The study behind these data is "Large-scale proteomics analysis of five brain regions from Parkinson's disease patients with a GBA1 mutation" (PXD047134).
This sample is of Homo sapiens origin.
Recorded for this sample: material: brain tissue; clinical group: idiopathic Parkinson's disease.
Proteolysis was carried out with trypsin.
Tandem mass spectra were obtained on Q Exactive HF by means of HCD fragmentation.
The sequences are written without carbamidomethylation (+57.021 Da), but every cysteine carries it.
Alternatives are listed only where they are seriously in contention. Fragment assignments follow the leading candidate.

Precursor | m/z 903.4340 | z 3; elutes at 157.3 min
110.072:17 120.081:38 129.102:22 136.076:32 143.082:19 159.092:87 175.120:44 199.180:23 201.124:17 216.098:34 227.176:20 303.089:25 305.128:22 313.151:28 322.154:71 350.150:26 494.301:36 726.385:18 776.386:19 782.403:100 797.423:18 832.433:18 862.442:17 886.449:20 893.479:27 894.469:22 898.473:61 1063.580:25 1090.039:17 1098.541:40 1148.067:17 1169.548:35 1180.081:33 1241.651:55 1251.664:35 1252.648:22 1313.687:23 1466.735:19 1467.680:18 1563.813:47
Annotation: 159.09 imm(W), 322.15 a2, 898.47 y8, 1241.65 y11, 175.12 y1, 1098.54 y19^2, 120.08 imm(F), 1180.08 y20^2, 136.08 imm(Y), 350.15 b2, 726.39 y6, 797.42 y7, 1090.04 y19-NH3^2, 201.12 int. VT, 110.07 imm(H)
Best match: WYYELMVDHTEPFVTAEATHLR
P(correct): 0.90
Modifications: none
Intensity explained: 45%
Bonds covered: 7 of 21
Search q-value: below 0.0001
From protein: Ryanodine receptor 2 (RYR2, Q92736)
Location: 673-694
Organism: Homo sapiens
Measured neutral mass: 2707.280 Da